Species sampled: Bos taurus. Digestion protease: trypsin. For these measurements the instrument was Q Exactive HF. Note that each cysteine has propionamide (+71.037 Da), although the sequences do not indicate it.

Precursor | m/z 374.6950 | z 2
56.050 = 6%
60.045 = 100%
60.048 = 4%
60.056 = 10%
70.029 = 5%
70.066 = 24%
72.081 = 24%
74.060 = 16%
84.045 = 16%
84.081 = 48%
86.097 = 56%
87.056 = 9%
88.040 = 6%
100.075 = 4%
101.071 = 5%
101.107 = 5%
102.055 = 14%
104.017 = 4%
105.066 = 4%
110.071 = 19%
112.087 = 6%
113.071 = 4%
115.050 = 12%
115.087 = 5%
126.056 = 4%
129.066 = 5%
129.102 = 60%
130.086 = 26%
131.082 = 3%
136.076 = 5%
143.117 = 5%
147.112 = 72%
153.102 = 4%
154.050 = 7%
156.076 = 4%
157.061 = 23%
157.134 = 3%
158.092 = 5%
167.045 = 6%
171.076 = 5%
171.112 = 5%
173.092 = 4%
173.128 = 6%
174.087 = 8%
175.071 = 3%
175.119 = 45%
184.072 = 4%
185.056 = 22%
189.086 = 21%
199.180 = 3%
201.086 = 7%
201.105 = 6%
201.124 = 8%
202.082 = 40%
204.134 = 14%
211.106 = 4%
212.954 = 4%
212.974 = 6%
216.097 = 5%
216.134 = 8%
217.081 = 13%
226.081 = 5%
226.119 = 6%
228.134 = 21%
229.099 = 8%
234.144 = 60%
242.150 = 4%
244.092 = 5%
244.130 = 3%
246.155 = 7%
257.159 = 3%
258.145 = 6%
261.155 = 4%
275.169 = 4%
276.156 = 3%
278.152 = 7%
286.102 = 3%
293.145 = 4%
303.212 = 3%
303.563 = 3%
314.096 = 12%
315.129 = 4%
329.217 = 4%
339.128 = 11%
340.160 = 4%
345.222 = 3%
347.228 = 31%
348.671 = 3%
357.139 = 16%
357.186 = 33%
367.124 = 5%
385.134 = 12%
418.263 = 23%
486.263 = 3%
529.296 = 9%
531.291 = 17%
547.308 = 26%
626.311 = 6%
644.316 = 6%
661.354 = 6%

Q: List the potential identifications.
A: SNEALSK
Estimated confidence: 99%
Close rivals: nothing close

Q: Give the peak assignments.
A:
mz,ion
60.045,a1
84.045,imm(E-H2O)
84.081,imm(K-NH3)
86.097,imm(L/I)
87.056,imm(N)
101.107,imm(K)
102.055,imm(E)
129.102,y1-H2O
130.086,y1-NH3
147.112,y1
173.092,int EA-CO
174.087,a2
184.072,b2-H2O
185.056,b2-NH3
201.086,int EA
201.124,y4-NH3++
202.082,b2
216.097,int NE-CO
216.134,y2-H2O
226.081,int NE-H2O
234.144,y2
244.092,int NE
314.096,b3-NH3
315.129,int NEA
329.217,y3-H2O
347.228,y3
385.134,b4-NH3
418.263,y4
529.296,y5-H2O
547.308,y5
661.354,y6